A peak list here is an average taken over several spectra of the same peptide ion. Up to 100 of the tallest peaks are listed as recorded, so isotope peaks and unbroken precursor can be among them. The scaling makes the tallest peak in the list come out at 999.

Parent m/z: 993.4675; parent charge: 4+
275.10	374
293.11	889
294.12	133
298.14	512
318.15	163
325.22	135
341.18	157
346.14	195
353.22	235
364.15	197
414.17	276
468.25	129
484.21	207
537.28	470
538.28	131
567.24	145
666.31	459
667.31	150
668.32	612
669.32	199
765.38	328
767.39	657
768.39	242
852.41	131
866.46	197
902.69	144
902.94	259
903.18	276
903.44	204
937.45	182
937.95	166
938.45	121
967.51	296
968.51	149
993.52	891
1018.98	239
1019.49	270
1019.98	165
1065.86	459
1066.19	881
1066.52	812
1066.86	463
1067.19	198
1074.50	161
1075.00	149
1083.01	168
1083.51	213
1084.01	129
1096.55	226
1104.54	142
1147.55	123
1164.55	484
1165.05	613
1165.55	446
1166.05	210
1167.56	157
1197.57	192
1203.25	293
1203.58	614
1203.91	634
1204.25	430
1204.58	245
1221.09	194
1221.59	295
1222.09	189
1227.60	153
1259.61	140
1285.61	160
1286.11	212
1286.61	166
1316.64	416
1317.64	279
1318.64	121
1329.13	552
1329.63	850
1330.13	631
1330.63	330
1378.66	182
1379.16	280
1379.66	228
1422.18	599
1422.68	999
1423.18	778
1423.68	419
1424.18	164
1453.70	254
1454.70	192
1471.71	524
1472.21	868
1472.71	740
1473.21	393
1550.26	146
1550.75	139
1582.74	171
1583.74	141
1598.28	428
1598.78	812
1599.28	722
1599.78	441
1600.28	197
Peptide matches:
1. EYAPAEDPGVVSVSEIYQYYKEHGYETVVMGASFR | 0.99
Modified residues: none
Intensity explained: 85%
Bonds covered: 23 of 34
Source protein: Transaldolase B (talB, P0A870)
Residues: 194-228
Species: Escherichia coli
Residues whose order the peaks leave open: E1-Y2, P4-D7, P8-V10, Y20-K21, G31-R35
Peak labels:
b2-H2O 275.10
b2 293.11
b2 iso1 294.12
int PAE 298.14
b3-H2O 346.14
int PGVV 353.22
b3 364.15
y5 537.28
y5 iso1 538.28
int PAEDPG 567.24
y6 668.32
y6 iso1 669.32
y7 767.39
y7 iso1 768.39
y8 866.46
y32++++ 902.69
y32++++ iso1 902.94
y32++++ iso2 903.18
y32++++ iso3 903.44
y16++ 937.45
y16++ iso1 937.95
y16++ iso2 938.45
y9 967.51
y9 iso1 968.51
y17++ 1018.98
y17++ iso1 1019.49
y17++ iso2 1019.98
y28+++ 1065.86
y28+++ iso1 1066.19
y28+++ iso2 1066.52
y28+++ iso3 1066.86
y18-NH3++ 1074.50
y18-NH3++ iso1 1075.00
y18++ 1083.01
y18++ iso1 1083.51
y18++ iso2 1084.01
y10 1096.55
y19++ 1164.55
y19++ iso1 1165.05
y19++ iso2 1165.55
y19++ iso3 1166.05
y32+++ 1203.25
y32+++ iso1 1203.58
y32+++ iso2 1203.91
y32+++ iso3 1204.25
y20++ 1221.09
y20++ iso1 1221.59
y20++ iso2 1222.09
y11 1259.61
y21++ 1285.61
y21++ iso1 1286.11
y21++ iso2 1286.61
y12 1316.64
y12 iso1 1317.64
y12 iso2 1318.64
y22++ 1329.13
y22++ iso1 1329.63
y22++ iso2 1330.13
y22++ iso3 1330.63
y23++ 1378.66
y23++ iso1 1379.16
y23++ iso2 1379.66
y24++ 1422.18
y24++ iso1 1422.68
y24++ iso2 1423.18
y24++ iso3 1423.68
y13 1453.70
y13 iso1 1454.70
y25++ 1471.71
y25++ iso1 1472.21
y25++ iso2 1472.71
y25++ iso3 1473.21
y14 1582.74
y14 iso1 1583.74
y28++ 1598.28
y28++ iso1 1598.78
y28++ iso2 1599.28
y28++ iso3 1599.78

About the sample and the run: Organism: Escherichia coli. Fragmentation by HCD.